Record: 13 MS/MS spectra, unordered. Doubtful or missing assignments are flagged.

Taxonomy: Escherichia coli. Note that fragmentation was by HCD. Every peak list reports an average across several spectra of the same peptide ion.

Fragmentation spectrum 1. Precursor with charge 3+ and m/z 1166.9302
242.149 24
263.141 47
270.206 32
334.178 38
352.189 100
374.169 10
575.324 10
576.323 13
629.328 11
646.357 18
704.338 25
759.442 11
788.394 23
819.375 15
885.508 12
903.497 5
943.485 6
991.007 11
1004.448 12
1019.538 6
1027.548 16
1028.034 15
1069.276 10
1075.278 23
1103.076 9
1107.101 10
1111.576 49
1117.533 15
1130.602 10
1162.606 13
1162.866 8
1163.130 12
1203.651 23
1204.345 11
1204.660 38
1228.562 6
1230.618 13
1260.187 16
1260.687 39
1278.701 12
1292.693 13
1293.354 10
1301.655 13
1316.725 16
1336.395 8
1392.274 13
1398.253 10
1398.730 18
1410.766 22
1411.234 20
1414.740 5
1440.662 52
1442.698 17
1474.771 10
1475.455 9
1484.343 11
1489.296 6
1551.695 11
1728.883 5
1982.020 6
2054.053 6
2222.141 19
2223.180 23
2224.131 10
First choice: TFNC[+57.0215]GVGMIIALPAPEVDKALALLNAN[+0.9840]GENAWK
Est. probability: 90%
Bonds covered: 14 of 32
Annotation: 704.34 y6+ | 819.38 y7+ | 1004.45 y9+ | 1117.53 y10+ | 1230.62 y11+ | 1301.66 y12+ | 1414.74 y13+ | 1728.88 y16+ | 2054.05 y19+ | 1027.55 y19++ | 2222.14 y21+ | 1111.58 y21++ | 1203.65 y23++ | 1260.19 y24++ | 1316.73 y25++ | 1410.77 y27++ | 1398.25 b27++ | 629.33 y5-H2O+ | 1103.08 y21-NH3++ | 1028.03 y19++ M+1 | 1260.69 y24++ M+1 | 2223.18 y21+ M+1

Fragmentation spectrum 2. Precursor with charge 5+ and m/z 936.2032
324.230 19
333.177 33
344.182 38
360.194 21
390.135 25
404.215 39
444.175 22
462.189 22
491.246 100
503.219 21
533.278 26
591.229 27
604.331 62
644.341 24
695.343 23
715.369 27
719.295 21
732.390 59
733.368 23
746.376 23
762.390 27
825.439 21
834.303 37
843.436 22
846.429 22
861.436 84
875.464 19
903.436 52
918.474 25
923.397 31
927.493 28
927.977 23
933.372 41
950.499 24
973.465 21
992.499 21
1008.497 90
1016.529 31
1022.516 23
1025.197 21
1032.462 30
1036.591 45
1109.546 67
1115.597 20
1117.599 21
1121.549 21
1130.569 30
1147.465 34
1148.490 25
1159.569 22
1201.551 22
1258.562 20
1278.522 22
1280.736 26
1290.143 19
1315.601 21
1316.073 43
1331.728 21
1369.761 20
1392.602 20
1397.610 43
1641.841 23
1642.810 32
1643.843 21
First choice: STDSAEGADVVDMN[+0.9840]LTYLYN[+0.9840]DGEFWHFMNNETFEQLSADAK
Est. probability: 50%
Other possibilities: STDSAEGADVVDMN[+0.9840]LTYLYNDGEFWHFMN[+0.9840]NETFEQLSADAK (prob. 20%); STDSAEGADVVDMN[+0.9840]LTYLYNDGEFWHFMNN[+0.9840]ETFEQLSADAK (prob. 15%)
Annotation for the leading candidate: 333.18 y3+ | 404.22 y4+ | 491.25 y5+ | 604.33 y6+ | 732.39 y7+ | 861.44 y8+ | 1008.50 y9+ | 1109.55 y10+ | 1258.56 y21++ | 1316.07 y22++ | 1397.61 y23++ | 462.19 b5+ | 591.23 b6+ | 719.30 b8+ | 834.30 b9+ | 933.37 b10+ | 1032.46 b11+ | 1147.47 b12+ | 1278.52 b13+ | 715.37 y7-NH3+ | 843.44 y8-H2O+ | 444.18 b5-H2O+

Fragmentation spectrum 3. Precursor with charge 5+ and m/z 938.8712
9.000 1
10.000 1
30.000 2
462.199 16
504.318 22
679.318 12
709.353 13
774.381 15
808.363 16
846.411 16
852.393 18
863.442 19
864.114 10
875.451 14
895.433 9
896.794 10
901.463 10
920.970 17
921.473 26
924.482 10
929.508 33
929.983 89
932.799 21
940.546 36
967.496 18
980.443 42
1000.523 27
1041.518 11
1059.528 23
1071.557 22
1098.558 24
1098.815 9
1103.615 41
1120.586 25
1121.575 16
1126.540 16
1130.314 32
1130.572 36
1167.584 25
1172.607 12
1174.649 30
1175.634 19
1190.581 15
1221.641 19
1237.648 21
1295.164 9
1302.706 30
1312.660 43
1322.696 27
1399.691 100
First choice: TAEGGAEHVQPITGDNIVN[+0.9840]VLDDFRQAGYTVVTTSSEQGKPLFK
Est. probability: 50%
Other possibilities: TAEGGAEHVQPITGDN[+0.9840]IVNVLDDFRQAGYTVVTTSSEQGKPLFK (prob. 35%)
Annotation for the leading candidate: 504.32 y4+ | 1120.59 y10+ | 1221.64 y11+ | 1322.70 y12+ | 921.47 y17++ | 1172.61 y21++ | 929.51 y25+++ | 1167.58 y32+++ | 1237.65 y34+++ | 852.39 b9+ | 980.44 b10+ | 1190.58 b12+ | 895.43 b18++ | 1103.62 y10-NH3+ | 1059.53 b11-H2O+ | 1121.58 y10+ M+1

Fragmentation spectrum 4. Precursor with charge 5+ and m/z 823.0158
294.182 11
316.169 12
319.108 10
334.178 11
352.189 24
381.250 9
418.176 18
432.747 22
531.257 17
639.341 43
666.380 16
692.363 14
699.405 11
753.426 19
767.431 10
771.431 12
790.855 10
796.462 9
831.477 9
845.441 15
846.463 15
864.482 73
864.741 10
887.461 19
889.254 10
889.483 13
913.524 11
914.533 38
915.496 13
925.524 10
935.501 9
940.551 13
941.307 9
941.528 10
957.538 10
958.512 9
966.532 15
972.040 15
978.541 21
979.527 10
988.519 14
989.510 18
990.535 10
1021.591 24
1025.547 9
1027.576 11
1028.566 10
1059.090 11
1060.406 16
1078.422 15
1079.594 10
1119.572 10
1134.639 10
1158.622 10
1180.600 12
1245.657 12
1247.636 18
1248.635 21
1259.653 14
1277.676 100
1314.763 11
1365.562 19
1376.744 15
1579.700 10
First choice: TC[+57.0215]GVLSEDDTFGTITIAEPIGIIC[+57.0215]GIVPTTN[+0.9840]PTSTAIFK
Est. probability: 60%
Annotation: 294.18 y2+ | 666.38 y6+ | 767.43 y7+ | 864.48 y8+ | 432.75 y8++ | 319.11 b3+ | 418.18 b4+ | 531.26 b5+ | 1078.42 b10+ | 846.46 y8-H2O+ | 845.44 y16-H2O++ | 958.51 y18-H2O++ | 1365.56 b13-H2O+ | 1579.70 b15-H2O+ | 381.25 int. PIGI

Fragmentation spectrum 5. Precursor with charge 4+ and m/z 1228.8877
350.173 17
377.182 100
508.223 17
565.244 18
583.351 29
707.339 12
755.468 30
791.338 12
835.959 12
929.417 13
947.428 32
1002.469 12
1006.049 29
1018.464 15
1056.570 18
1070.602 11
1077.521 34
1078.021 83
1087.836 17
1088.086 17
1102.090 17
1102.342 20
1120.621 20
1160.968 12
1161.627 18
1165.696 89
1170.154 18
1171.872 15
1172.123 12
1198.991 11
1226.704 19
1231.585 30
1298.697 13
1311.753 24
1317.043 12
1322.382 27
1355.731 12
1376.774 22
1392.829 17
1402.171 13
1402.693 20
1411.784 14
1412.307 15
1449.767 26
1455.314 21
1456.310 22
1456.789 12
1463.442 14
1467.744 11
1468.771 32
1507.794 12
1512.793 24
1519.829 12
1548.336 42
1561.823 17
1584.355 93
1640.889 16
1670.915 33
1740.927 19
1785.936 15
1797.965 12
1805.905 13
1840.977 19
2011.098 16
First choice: TQFMGPEGVANVSLSN[+0.9840]IAGESAEGLLVTKPKN[+0.9840]YDQVPANKPIVDAIK
Est. probability: 65%
Other possibilities: TQFMGPEGVAN[+0.9840]VSLSNIAGESAEGLLVTKPKN[+0.9840]YDQVPANKPIVDAIK (prob. 35%)
Annotation for the leading candidate: 755.47 y7+ | 1165.70 y11+ | 583.35 y11++ | 1392.83 y13+ | 1670.92 y15+ | 835.96 y15++ | 1785.94 y16+ | 2011.10 y18+ | 1006.05 y18++ | 1120.62 y20++ | 1170.15 y21++ | 1226.70 y22++ | 1311.75 y24++ | 1411.78 y26++ | 1455.31 y27++ | 1519.83 y28++ | 1548.34 y29++ | 1797.97 y34++ | 1198.99 y34+++ | 1355.73 y39+++ | 1512.79 y44+++ | 1561.82 y45+++ | 377.18 b3+ | 508.22 b4+ | 565.24 b5+ | 791.34 b7+ | 947.43 b9+ | 1018.46 b10+ | 1231.59 b12+ | 1161.63 y21-NH3++ | 929.42 b9-H2O+ | 1412.31 y26++ M+1

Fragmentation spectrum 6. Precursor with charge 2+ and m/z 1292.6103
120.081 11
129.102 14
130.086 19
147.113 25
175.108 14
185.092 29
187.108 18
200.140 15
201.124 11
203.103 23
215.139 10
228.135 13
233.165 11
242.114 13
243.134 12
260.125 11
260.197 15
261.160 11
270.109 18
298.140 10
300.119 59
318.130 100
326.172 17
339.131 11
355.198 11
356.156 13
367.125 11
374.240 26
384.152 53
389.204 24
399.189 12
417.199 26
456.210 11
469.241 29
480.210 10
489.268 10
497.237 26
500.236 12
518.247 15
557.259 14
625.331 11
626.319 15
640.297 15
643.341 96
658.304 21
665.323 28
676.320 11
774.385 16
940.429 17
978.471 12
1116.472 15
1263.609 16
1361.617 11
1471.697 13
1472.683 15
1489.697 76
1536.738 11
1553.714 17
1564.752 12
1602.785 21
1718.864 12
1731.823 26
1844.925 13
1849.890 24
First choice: TTDVTGTIELPEGVEM[+15.9949]VMPGDNIK plus a sodium ion in place of a proton (+21.982 Da), site not determined
Est. probability: 98%
Annotation: 147.11 y1+ | 260.20 y2+ | 374.24 y3+ | 489.27 y4+ | 643.34 y6+ | 774.39 y7+ | 203.10 b2+ | 318.13 b3+ | 417.20 b4+ | 518.25 b5+ | 676.32 b7+ | 940.43 b9+ | 1564.75 b15+ | 129.10 y1-H2O+ | 130.09 y1-NH3+ | 625.33 y6-H2O+ | 626.32 y6-NH3+ | 1731.82 y16-CH4SO+ | 1844.93 y17-CH4SO+ | 185.09 b2-H2O+ | 300.12 b3-H2O+ | 399.19 b4-H2O+ | 500.24 b5-H2O+ | 557.26 b6-H2O+ | 658.30 b7-H2O+ | 175.11 a2+ | 389.20 a4+ | 1536.74 a15+ | 200.14 int. NI-CO | 201.12 int. VT | 215.14 int. TI | 228.14 int. NI | 242.11 int. TGT-H2O | 260.13 int. TGT | 270.11 int. PGD | 384.15 int. PGDN | 497.24 int. PGDNI

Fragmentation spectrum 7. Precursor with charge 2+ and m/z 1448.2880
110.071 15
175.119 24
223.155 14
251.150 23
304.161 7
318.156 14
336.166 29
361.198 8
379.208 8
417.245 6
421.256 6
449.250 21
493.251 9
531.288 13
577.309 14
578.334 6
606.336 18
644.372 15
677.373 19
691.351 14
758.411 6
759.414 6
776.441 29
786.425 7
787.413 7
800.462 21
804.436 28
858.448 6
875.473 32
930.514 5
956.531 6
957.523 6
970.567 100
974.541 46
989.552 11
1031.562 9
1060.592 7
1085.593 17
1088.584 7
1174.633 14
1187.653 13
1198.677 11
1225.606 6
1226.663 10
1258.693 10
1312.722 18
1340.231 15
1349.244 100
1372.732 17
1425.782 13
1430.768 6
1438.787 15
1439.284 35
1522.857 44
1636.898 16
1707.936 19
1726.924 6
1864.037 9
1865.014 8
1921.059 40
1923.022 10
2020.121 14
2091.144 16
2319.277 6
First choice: TPHIQNLAVGGVAN[+0.9840]PINLDGLGVLNLER
Est. probability: 99%
Bonds covered: 23 of 27
Annotation: 175.12 y1+ | 304.16 y2+ | 417.25 y3+ | 531.29 y4+ | 644.37 y5+ | 800.46 y7+ | 970.57 y9+ | 1085.59 y10+ | 1198.68 y11+ | 1312.72 y12+ | 1522.86 y14+ | 1865.01 y18+ | 2319.28 y23+ | 1349.24 y26++ | 336.17 b3+ | 449.25 b4+ | 577.31 b5+ | 691.35 b6+ | 804.44 b7+ | 875.47 b8+ | 974.54 b9+ | 1031.56 b10+ | 1088.58 b11+ | 1187.65 b12+ | 1258.69 b13+ | 1340.23 y26-H2O++ | 318.16 b3-H2O+ | 786.43 b7-H2O+ | 787.41 b7-NH3+ | 858.45 b8-NH3+ | 956.53 b9-H2O+ | 957.52 b9-NH3+ | 1174.63 b24-NH3++ | 421.26 a4+ | 776.44 a7+ | 1060.59 a11+ | 1439.28 precursor-H2O++ | 223.16 int. HI-CO | 251.15 int. HI | 379.21 int. HIQ | 493.25 int. HIQN | 110.07 H immonium

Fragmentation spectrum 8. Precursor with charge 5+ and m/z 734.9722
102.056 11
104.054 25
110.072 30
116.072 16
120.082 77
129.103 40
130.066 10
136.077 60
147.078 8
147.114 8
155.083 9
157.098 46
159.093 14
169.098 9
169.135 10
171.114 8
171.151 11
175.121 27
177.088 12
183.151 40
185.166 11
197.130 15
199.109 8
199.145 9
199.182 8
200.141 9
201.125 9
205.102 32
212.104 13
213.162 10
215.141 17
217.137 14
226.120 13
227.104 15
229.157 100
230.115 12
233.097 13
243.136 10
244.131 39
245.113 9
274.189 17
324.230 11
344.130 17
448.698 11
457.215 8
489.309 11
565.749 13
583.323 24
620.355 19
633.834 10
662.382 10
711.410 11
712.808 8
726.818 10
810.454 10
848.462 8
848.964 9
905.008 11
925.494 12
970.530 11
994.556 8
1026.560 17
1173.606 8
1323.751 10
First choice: TMLFN[+0.9840]IHTLDWDDKMLEVLDIPREMLPEVR
Est. probability: 60%
Annotation: 175.12 y1+ | 274.19 y2+ | 620.36 y10++ | 848.46 y14++ | 905.01 y15++ | 970.53 y16++ | 233.10 b2+ | 205.10 a2+ | 102.06 E immonium | 104.05 M immonium | 110.07 H immonium | 120.08 F immonium | 159.09 W immonium | 848.96 y14++ M+1

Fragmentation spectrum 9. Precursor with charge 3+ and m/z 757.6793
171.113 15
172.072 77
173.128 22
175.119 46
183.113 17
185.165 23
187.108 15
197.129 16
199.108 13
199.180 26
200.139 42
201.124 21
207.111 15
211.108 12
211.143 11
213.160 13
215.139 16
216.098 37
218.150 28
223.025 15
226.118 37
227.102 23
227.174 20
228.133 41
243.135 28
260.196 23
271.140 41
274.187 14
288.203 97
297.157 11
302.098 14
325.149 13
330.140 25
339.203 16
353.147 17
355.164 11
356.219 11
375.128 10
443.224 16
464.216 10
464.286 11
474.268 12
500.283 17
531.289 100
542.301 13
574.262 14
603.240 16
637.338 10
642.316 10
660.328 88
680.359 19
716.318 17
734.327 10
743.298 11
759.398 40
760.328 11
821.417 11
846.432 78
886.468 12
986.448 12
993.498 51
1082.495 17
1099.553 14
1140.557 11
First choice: TNN[+0.9840]LMADPEGSFFSVEGGEIR
Est. probability: 90%
Other possibilities: TN[+0.9840]NLMADPEGSFFSVEGGEIR (prob. 10%)
Bonds covered: 10 of 20
Annotation for the leading candidate: 175.12 y1+ | 288.20 y2+ | 474.27 y4+ | 531.29 y5+ | 660.33 y6+ | 759.40 y7+ | 846.43 y8+ | 993.50 y9+ | 1140.56 y10+ | 216.10 b2+ | 642.32 y6-H2O+ | 743.30 b7-H2O+

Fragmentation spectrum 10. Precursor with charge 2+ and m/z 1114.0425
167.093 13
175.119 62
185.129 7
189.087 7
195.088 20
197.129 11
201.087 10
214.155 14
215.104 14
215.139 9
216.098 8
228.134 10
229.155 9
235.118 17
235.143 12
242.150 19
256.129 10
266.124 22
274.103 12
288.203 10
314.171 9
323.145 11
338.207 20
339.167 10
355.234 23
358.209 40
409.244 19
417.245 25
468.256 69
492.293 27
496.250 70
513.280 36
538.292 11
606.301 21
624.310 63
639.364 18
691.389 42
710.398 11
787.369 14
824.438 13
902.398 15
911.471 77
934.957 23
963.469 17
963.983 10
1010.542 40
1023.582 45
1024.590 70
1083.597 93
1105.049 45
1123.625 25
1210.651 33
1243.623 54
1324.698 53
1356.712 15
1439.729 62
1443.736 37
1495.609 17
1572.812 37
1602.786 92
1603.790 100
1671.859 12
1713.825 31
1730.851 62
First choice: STLGHQYDN[+0.9840]SLVSNAFGFLR
Est. probability: 99%
Bonds covered: 17 of 19
Annotation: 175.12 y1+ | 288.20 y2+ | 492.29 y4+ | 639.36 y5+ | 710.40 y6+ | 824.44 y7+ | 911.47 y8+ | 1010.54 y9+ | 1123.63 y10+ | 1210.65 y11+ | 1603.79 y14+ | 934.96 y16++ | 963.47 y17++ | 189.09 b2+ | 496.25 b5+ | 624.31 b6+ | 787.37 b7+ | 902.40 b8+ | 1713.83 y15-H2O+ | 606.30 b6-H2O+ | 468.26 a5+ | 1105.05 precursor-H2O++ | 323.15 int. GHQ | 963.98 y17++ M+1

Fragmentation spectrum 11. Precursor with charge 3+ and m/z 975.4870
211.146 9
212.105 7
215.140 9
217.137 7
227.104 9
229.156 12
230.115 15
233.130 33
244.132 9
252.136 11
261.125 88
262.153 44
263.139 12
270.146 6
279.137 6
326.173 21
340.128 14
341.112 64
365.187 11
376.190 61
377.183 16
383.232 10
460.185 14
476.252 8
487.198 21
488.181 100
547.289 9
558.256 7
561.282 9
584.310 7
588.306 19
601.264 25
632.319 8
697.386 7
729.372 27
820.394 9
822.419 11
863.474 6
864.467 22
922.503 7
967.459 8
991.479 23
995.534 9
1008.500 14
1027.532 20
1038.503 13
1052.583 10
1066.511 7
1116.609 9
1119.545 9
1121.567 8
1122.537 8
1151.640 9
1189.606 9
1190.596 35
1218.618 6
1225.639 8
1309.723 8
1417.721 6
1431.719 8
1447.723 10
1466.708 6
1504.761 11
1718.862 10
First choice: TQQEAYVFAPATLSNIYYGFLAVN[+0.9840]SR
Est. probability: 99%
Bonds covered: 14 of 25
Annotation: 262.15 y2+ | 377.18 y3+ | 476.25 y4+ | 547.29 y5+ | 864.47 y8+ | 1027.53 y9+ | 1190.60 y10+ | 1417.72 y12+ | 1504.76 y13+ | 230.12 b2+ | 558.26 b5+ | 820.39 b7+ | 967.46 b8+ | 1038.50 b9+ | 212.11 b2-H2O+ | 252.14 int. PAT-H2O | 270.15 int. PAT | 383.23 int. PATL | 584.31 int. PATLSN

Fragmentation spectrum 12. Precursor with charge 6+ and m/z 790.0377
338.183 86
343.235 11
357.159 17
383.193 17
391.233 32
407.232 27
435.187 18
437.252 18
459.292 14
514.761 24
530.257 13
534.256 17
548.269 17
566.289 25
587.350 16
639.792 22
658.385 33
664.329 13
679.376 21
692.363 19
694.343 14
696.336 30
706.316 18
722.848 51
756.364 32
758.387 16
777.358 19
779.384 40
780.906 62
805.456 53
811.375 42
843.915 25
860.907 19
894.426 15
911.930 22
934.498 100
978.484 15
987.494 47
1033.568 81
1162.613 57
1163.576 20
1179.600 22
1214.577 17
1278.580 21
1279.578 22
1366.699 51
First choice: THVVELPDHMLDGLETGASVAHNGC[+57.0215]C[+57.0215]LTVTEIN[+0.9840]GNHVSFDLM[+15.9949]K
Est. probability: 85%
Bonds covered: 17 of 42
Annotation: 407.23 y3+ | 756.36 y6+ | 1163.58 y10+ | 1278.58 y11+ | 639.79 y11++ | 696.34 y12++ | 811.38 y14++ | 860.91 y15++ | 338.18 b3+ | 437.25 b4+ | 566.29 b5+ | 679.38 b6+ | 514.76 b9++ | 694.34 b12++ | 722.85 b13++ | 779.38 b14++ | 843.92 b15++ | 894.43 b16++ | 343.24 y3-CH4SO+ | 692.36 y6-CH4SO+ | 1214.58 y11-CH4SO+ | 664.33 y12-CH4SO++ | 1279.58 y11+ M+1

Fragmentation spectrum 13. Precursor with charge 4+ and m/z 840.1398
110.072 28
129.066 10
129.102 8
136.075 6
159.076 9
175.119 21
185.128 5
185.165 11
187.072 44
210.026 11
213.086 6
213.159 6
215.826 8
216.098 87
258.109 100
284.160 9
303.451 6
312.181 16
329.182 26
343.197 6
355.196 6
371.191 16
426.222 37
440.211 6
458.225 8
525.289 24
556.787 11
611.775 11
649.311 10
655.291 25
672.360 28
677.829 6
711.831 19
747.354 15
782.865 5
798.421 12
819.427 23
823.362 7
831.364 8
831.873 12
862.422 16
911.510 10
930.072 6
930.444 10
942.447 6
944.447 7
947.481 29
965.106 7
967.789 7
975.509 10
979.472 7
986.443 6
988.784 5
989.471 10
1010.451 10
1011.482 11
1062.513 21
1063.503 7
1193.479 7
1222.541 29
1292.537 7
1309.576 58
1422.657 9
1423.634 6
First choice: TN[+0.9840]LAGLM[+15.9949]DGYFHHEASIEGGQHLNVNVM[+15.9949]NR
Est. probability: 85%
Other possibilities: TNLAGLM[+15.9949]DGYFHHEASIEGGQ[+0.9840]HLNVNVM[+15.9949]NR (prob. 5%)
Bonds covered: 9 of 29
Annotation for the leading candidate: 175.12 y1+ | 649.31 y5+ | 862.42 y7+ | 975.51 y8+ | 556.79 y9++ | 677.83 y12++ | 942.45 y17++ | 986.44 y26+++ | 458.23 b5+ | 798.42 y7-CH4SO+ | 911.51 y8-CH4SO+ | 440.21 b5-H2O+ | 989.47 b10-CH4SO+ | 110.07 H immonium | 136.08 Y immonium